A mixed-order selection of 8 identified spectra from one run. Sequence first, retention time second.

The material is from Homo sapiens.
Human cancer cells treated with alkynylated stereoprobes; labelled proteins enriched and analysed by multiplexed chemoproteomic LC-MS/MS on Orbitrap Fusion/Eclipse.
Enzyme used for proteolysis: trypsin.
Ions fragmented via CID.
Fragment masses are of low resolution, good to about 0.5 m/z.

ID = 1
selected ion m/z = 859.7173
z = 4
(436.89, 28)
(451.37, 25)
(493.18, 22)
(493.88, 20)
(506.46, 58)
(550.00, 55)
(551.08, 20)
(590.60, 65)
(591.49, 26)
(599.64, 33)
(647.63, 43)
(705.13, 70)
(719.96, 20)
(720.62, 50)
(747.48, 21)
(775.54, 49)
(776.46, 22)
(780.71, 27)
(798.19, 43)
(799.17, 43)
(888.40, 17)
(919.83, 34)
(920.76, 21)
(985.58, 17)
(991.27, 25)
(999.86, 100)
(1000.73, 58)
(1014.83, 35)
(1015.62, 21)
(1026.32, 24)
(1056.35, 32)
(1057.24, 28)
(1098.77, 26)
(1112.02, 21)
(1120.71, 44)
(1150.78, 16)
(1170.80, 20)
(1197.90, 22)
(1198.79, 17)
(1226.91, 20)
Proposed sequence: [TMTpro]-DLQNPIIVQLC[Carbamidomethyl]DQWDNPAPVQHVK[TMTpro]
Est. probability: 99%
Peak assignments: b5++ = 436.89 | y1 = 451.37 | y6++ = 506.46 | y8++ = 590.60 | y9++ = 647.63 | a4 or y16+++ = 747.48 | b4 = 775.54 | b4 iso1 = 776.46 | y11++ = 798.19 | y13++ = 919.83 | b6 = 985.58 | y14++ = 999.86 | b14++ = 1014.83 | y15++ = 1056.35 | b7 = 1098.77 | b8 = 1197.90 | b8 iso1 = 1198.79
Recorded at 129.8 min

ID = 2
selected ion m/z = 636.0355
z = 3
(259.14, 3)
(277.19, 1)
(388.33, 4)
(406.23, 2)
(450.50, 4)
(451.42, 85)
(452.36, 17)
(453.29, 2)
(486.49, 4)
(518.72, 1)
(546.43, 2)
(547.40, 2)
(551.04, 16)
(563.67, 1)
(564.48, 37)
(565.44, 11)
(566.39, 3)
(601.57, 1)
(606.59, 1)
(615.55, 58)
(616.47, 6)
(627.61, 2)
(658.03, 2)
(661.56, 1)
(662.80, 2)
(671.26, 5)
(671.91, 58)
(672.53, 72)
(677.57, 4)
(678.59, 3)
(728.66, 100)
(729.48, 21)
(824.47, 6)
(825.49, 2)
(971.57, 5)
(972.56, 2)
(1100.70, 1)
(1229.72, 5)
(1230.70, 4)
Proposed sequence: [TMTpro]-LENYFEELLK[TMTpro]
Est. probability: 99%
Peak assignments: y1 = 451.42 | y1 iso1 = 452.36 | b5++ = 486.49 | y2-H2O = 546.43 | b6++ = 551.04 | y2 = 564.48 | y2 iso1 = 565.44 | b7++ = 615.55 | b8++ = 671.91 | y3 = 677.57 | b9++ = 728.66 | b4 = 824.47 | b4 iso1 = 825.49 | b5 = 971.57 | b5 iso1 = 972.56 | b6 = 1100.70 | b7 = 1229.72 | b7 iso1 = 1230.70
Recorded at 162.5 min

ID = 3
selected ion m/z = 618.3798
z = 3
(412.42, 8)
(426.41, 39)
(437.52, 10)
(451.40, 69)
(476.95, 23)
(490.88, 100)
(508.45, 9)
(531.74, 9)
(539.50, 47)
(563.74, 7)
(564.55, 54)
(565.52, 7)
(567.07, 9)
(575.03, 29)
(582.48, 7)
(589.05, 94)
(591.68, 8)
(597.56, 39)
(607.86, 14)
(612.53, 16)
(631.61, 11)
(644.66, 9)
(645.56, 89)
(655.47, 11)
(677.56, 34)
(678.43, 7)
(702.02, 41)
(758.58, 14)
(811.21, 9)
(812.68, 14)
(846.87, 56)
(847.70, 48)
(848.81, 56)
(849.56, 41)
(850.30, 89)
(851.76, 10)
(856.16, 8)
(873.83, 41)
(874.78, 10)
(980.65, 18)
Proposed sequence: [TMTpro]-RGGFEEPVLLK[TMTpro]
Est. probability: 99%
Peak assignments: b5++ = 426.41 | y5++ = 437.52 | y1 = 451.40 | b6++ = 490.88 | b7++ = 539.50 | y2 = 564.55 | y2 iso1 = 565.52 | b8++ = 589.05 | p-H2O+++ = 612.53 | b9++ = 645.56 | y3 = 677.56 | y3 iso1 = 678.43 | b10++ = 702.02 | y4-H2O = 758.58 | y5 = 873.83 | y5 iso1 = 874.78 | b6 = 980.65
Recorded at 63.8 min

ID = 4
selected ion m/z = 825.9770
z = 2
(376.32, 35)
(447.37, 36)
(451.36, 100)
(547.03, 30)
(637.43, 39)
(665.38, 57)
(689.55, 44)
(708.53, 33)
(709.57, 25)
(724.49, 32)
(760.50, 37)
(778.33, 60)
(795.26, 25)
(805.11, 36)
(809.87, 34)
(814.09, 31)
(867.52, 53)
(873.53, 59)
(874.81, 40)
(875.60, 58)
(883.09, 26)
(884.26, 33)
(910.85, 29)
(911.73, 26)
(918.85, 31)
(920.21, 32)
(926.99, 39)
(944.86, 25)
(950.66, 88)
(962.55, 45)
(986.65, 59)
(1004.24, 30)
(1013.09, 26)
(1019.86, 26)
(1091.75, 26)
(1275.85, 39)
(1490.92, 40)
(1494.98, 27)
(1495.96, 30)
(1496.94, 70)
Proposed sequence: [TMTpro]-AALEALLPYTER
Est. probability: 99%
Peak assignments: b1 = 376.32 | b2 = 447.37 | y5 = 665.38 | b4 = 689.55 | b5 = 760.50 | y6 = 778.33 | b6 = 873.53 | y8 = 962.55 | b7 = 986.65 | y9 = 1091.75 | y11 = 1275.85
Recorded at 116.4 min

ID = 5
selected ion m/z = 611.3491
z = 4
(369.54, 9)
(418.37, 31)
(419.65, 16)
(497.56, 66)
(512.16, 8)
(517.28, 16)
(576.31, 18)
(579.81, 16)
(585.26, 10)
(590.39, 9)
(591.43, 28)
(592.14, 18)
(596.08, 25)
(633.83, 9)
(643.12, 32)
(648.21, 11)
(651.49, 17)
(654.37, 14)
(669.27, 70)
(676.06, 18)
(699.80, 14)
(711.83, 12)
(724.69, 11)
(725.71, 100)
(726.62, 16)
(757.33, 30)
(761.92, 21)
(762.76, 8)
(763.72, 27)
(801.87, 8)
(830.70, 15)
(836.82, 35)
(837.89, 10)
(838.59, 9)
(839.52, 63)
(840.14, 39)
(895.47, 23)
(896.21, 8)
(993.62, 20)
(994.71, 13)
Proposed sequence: [TMTpro]-K[TMTpro]TPSQEGLPLEHVAGDR
Est. probability: 99%
Peak assignments: b1++ = 369.54 | y4 = 418.37 | y9++ = 497.56 | b4++ = 512.16 | y5 = 517.28 | b12+++ = 643.12 | y6 = 654.37 | b7++ = 669.27 | b13+++ = 676.06 | b14+++ = 699.80 | b8++ = 725.71 | b10++ = 830.70 | b2 = 838.59 | b11++ = 895.47 | y9 = 993.62 | y9 iso1 = 994.71
Recorded at 35.7 min

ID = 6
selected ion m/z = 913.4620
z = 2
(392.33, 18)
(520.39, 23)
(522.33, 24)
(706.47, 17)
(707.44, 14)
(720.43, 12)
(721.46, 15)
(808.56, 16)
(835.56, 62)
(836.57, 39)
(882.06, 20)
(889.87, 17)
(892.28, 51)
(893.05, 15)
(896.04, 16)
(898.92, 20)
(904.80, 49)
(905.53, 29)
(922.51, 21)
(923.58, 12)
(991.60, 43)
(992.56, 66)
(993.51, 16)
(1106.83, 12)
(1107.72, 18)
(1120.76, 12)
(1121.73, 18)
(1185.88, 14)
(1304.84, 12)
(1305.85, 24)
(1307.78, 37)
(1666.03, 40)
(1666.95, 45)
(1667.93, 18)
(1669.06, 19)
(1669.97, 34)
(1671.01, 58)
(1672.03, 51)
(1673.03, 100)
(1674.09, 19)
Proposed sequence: [TMTpro]-SQWESPSPTPSYR
Est. probability: 99%
Peak assignments: b1 = 392.33 | b2 = 520.39 | y4 = 522.33 | b3 = 706.47 | y6 = 720.43 | b4 = 835.56 | b4 iso1 = 836.57 | p-H2O++ = 904.80 | b5-NH3 = 905.53 | b5 = 922.51 | b5 iso1 = 923.58 | y9 = 991.60 | y10 = 1120.76 | b9 = 1304.84
Recorded at 36.6 min

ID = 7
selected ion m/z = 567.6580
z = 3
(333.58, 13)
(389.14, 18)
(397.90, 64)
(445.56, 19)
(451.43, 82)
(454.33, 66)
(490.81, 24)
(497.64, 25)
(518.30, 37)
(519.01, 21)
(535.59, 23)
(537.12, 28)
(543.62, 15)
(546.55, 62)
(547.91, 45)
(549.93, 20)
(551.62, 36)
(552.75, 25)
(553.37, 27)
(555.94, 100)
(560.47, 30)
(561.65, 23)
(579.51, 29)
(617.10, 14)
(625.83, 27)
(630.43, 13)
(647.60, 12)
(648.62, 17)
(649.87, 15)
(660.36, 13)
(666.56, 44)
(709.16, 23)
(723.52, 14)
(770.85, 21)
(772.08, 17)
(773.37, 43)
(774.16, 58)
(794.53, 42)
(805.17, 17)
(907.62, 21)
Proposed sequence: [TMTpro]-ENVM[Oxidation]LQSQK[TMTpro]
Est. probability: 99%
Peak assignments: y4++ or b4++ = 397.90 | b5-H2O++ or y5-H2O++ = 445.56 | y1 = 451.43 | y5++ or b5++ = 454.33 | b6++ = 518.30 | y2 = 579.51 | b8-H2O++ = 617.10 | b3-NH3 = 630.43 | b3 = 647.60 | y3 = 666.56 | y4 or b4 = 794.53 | y5 or b5 = 907.62
Recorded at 30.1 min

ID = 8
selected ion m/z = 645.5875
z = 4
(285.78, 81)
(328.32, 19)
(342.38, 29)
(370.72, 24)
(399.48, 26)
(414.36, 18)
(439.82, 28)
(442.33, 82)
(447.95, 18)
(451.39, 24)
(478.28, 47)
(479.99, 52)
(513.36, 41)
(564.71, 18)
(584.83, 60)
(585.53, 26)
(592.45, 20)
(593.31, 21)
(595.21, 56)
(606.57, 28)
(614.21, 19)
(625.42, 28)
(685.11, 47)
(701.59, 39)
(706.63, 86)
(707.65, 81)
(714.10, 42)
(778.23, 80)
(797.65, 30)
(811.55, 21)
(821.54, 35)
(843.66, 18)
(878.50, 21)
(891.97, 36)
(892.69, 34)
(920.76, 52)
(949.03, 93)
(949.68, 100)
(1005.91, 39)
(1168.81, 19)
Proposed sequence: [TMTpro]-HQLGGPMWAEPIHDLDFVGR
Est. probability: 99%
Peak assignments: b2++ = 285.78 | b3++ = 342.38 | b4++ = 370.72 | b5++ = 399.48 | a1 = 414.36 | b1 = 442.33 | b6++ = 447.95 | y4 = 478.28 | y8++ = 479.99 | y10++ = 584.83 | y5 = 593.31 | y15+++ = 595.21 | b8++ = 606.57 | y16+++ = 614.21 | b14+++ = 625.42 | y12++ = 685.11 | b16+++ = 701.59 | y6 or b10++ = 706.63 | y13++ = 778.23 | b5 = 797.65 | b12++ = 811.55 | y7 = 821.54 | y14++ = 843.66 | y15++ = 891.97 | y16++ = 920.76 | y17++ = 949.03 | y18++ = 1005.91 | y10 = 1168.81
Recorded at 100.8 min